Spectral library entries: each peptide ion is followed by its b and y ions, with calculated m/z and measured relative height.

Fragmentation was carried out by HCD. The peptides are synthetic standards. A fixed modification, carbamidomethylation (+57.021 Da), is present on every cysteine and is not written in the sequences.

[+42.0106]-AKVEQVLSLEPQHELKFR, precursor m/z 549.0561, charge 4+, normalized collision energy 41
m/z = 171.113, int = 1, ann = b3^2
m/z = 175.119, int = 29, ann = y1
m/z = 242.150, int = 8, ann = b2
m/z = 282.187, int = 3, ann = y4^2
m/z = 299.663, int = 4, ann = b5^2
m/z = 322.187, int = 20, ann = y2
m/z = 341.218, int = 27, ann = b3
m/z = 352.198, int = 3, ann = y8^3
m/z = 415.238, int = 38, ann = y6^2
m/z = 449.256, int = 2, ann = b8^2
m/z = 450.282, int = 19, ann = y3
m/z = 470.261, int = 42, ann = b4
m/z = 479.267, int = 7, ann = y7^2
m/z = 527.793, int = 100, ann = y8^2
m/z = 563.366, int = 37, ann = y4
m/z = 570.319, int = 3, ann = b10^2
m/z = 592.315, int = 6, ann = y9^2
m/z = 598.320, int = 36, ann = b5
m/z = 648.857, int = 5, ann = y10^2
m/z = 692.409, int = 48, ann = y5
m/z = 697.388, int = 23, ann = b6
m/z = 748.915, int = 6, ann = y12^2
m/z = 829.468, int = 61, ann = y6
m/z = 957.526, int = 10, ann = y7
m/z = 1054.579, int = 58, ann = y8
m/z = 1183.622, int = 6, ann = y9

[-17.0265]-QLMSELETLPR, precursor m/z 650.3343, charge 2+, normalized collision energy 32
m/z = 175.119, int = 18, ann = y1
m/z = 225.123, int = 4, ann = b2
m/z = 272.172, int = 88, ann = y2
m/z = 356.164, int = 55, ann = b3
m/z = 364.719, int = 2, ann = y6^2
m/z = 385.256, int = 31, ann = y3
m/z = 443.196, int = 19, ann = b4
m/z = 486.303, int = 67, ann = y4
m/z = 572.238, int = 21, ann = b5
m/z = 615.346, int = 91, ann = y5
m/z = 685.323, int = 12, ann = b6
m/z = 728.430, int = 100, ann = y6
m/z = 857.473, int = 39, ann = y7
m/z = 944.505, int = 60, ann = y8
m/z = 1075.545, int = 3, ann = y9

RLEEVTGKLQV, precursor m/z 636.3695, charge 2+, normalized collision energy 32
m/z = 246.145, int = 22, ann = y2
m/z = 359.229, int = 6, ann = y3
m/z = 399.235, int = 7, ann = b3
m/z = 513.801, int = 47, ann = b9^2
m/z = 528.278, int = 13, ann = b4
m/z = 577.830, int = 28, ann = b10^2
m/z = 627.346, int = 32, ann = b5
m/z = 728.394, int = 37, ann = b6
m/z = 785.415, int = 58, ann = b7
m/z = 913.510, int = 100, ann = b8
m/z = 1026.594, int = 43, ann = b9

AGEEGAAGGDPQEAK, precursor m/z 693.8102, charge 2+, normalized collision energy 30
m/z = 129.066, int = 11, ann = b2
m/z = 147.113, int = 4, ann = y1
m/z = 218.150, int = 12, ann = y2
m/z = 258.108, int = 31, ann = b3
m/z = 347.193, int = 8, ann = y3
m/z = 387.151, int = 19, ann = b4
m/z = 444.173, int = 9, ann = b5
m/z = 515.210, int = 20, ann = b6
m/z = 565.260, int = 5, ann = y12^2
m/z = 572.304, int = 87, ann = y5
m/z = 586.247, int = 13, ann = b7
m/z = 687.331, int = 3, ann = y6
m/z = 744.352, int = 22, ann = y7
m/z = 801.374, int = 100, ann = y8
m/z = 815.317, int = 9, ann = b10
m/z = 872.411, int = 87, ann = y9
m/z = 943.448, int = 23, ann = y10
m/z = 1000.469, int = 61, ann = y11
m/z = 1129.512, int = 14, ann = y12

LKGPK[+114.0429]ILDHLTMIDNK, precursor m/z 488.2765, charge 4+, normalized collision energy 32
m/z = 147.113, int = 27, ann = y1
m/z = 242.186, int = 23, ann = b2
m/z = 261.156, int = 100, ann = y2
m/z = 299.208, int = 7, ann = b3
m/z = 376.183, int = 34, ann = y3
m/z = 486.253, int = 19, ann = y8^2
m/z = 489.267, int = 43, ann = y4
m/z = 543.766, int = 17, ann = y9^2
m/z = 551.299, int = 8, ann = y13^3
m/z = 558.830, int = 9, ann = b9^2
m/z = 570.307, int = 14, ann = y14^3
m/z = 600.308, int = 29, ann = y10^2
m/z = 601.998, int = 5, ann = b15^3
m/z = 613.005, int = 27, ann = y15^3
m/z = 620.307, int = 27, ann = y5
m/z = 638.398, int = 18, ann = b5
m/z = 656.850, int = 20, ann = y11^2
m/z = 665.896, int = 12, ann = b11^2
m/z = 721.355, int = 63, ann = y6
m/z = 731.416, int = 7, ann = b12^2
m/z = 751.482, int = 7, ann = b6
m/z = 777.919, int = 5, ann = y12^2
m/z = 834.439, int = 27, ann = y7
m/z = 854.956, int = 5, ann = y14^2
m/z = 971.498, int = 6, ann = y8
m/z = 1086.525, int = 5, ann = y9

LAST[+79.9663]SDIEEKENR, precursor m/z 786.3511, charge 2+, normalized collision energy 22
m/z = 289.162, int = 44, ann = y2
m/z = 418.204, int = 24, ann = y3
m/z = 453.174, int = 26, ann = b4
m/z = 546.299, int = 32, ann = y4
m/z = 560.267, int = 20, ann = y9^2
m/z = 655.233, int = 31, ann = b6
m/z = 675.342, int = 35, ann = y5
m/z = 694.290, int = 100, ann = y11^2
m/z = 729.809, int = 25, ann = y12^2
m/z = 768.318, int = 39, ann = b7
m/z = 804.385, int = 44, ann = y6
m/z = 897.360, int = 16, ann = b8
m/z = 917.469, int = 52, ann = y7
m/z = 1026.403, int = 35, ann = b9
m/z = 1032.496, int = 20, ann = y8
m/z = 1119.528, int = 70, ann = y9
m/z = 1283.540, int = 31, ann = b11

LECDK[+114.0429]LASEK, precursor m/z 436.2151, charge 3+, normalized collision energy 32
m/z = 147.113, int = 33, ann = y1
m/z = 243.134, int = 33, ann = b2
m/z = 274.158, int = 1, ann = y5^2
m/z = 276.155, int = 16, ann = y2
m/z = 363.187, int = 61, ann = y3
m/z = 395.227, int = 2, ann = y6^2
m/z = 403.165, int = 8, ann = b3
m/z = 434.225, int = 100, ann = y4
m/z = 452.740, int = 2, ann = y7^2
m/z = 518.192, int = 17, ann = b4
m/z = 532.756, int = 8, ann = y8^2
m/z = 547.309, int = 49, ann = y5
m/z = 760.329, int = 4, ann = b5
m/z = 789.446, int = 5, ann = y6
m/z = 904.473, int = 7, ann = y7

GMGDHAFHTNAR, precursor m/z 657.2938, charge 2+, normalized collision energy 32
m/z = 175.119, int = 16, ann = y1
m/z = 189.069, int = 9, ann = b2
m/z = 246.091, int = 4, ann = b3
m/z = 246.156, int = 6, ann = y2
m/z = 360.199, int = 11, ann = y3
m/z = 361.118, int = 3, ann = b4
m/z = 373.191, int = 2, ann = y6^2
m/z = 408.709, int = 4, ann = y7^2
m/z = 461.247, int = 34, ann = y4
m/z = 477.239, int = 78, ann = y8^2
m/z = 498.177, int = 33, ann = b5
m/z = 534.752, int = 9, ann = y9^2
m/z = 563.263, int = 35, ann = y10^2
m/z = 569.214, int = 39, ann = b6
m/z = 570.238, int = 7, ann = b11^2
m/z = 598.306, int = 66, ann = y5
m/z = 628.783, int = 12, ann = y11^2
m/z = 716.282, int = 19, ann = b7
m/z = 745.374, int = 100, ann = y6
m/z = 816.411, int = 92, ann = y7
m/z = 853.341, int = 8, ann = b8
m/z = 953.470, int = 20, ann = y8
m/z = 1125.518, int = 12, ann = y10
m/z = 1139.469, int = 3, ann = b11

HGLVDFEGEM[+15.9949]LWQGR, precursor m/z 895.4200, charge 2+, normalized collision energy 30
m/z = 175.119, int = 7, ann = y1
m/z = 195.088, int = 100, ann = b2
m/z = 232.140, int = 19, ann = y2
m/z = 308.172, int = 69, ann = b3
m/z = 360.199, int = 20, ann = y3
m/z = 407.240, int = 50, ann = b4
m/z = 522.267, int = 53, ann = b5
m/z = 546.278, int = 18, ann = y4
m/z = 659.362, int = 13, ann = y5
m/z = 669.336, int = 17, ann = b6
m/z = 798.378, int = 27, ann = b7
m/z = 806.398, int = 7, ann = y6
m/z = 855.400, int = 15, ann = b8
m/z = 984.442, int = 13, ann = b9
m/z = 992.462, int = 33, ann = y8
m/z = 1121.504, int = 16, ann = y9
m/z = 1244.562, int = 3, ann = b11
m/z = 1268.573, int = 24, ann = y10
m/z = 1383.600, int = 28, ann = y11
m/z = 1430.641, int = 4, ann = b12
m/z = 1482.668, int = 18, ann = y12
m/z = 1595.752, int = 9, ann = y13
m/z = 1652.774, int = 12, ann = y14

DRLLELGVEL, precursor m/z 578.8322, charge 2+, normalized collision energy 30
m/z = 132.102, int = 32, ann = y1
m/z = 261.145, int = 18, ann = y2
m/z = 272.135, int = 2, ann = b2
m/z = 360.213, int = 1, ann = y3
m/z = 370.719, int = 1, ann = b6^2
m/z = 399.229, int = 21, ann = b7^2
m/z = 448.764, int = 2, ann = b8^2
m/z = 498.303, int = 10, ann = b4
m/z = 530.318, int = 2, ann = y5
m/z = 627.346, int = 29, ann = b5
m/z = 740.430, int = 21, ann = b6
m/z = 797.452, int = 95, ann = b7
m/z = 896.520, int = 100, ann = b8
m/z = 1025.563, int = 44, ann = b9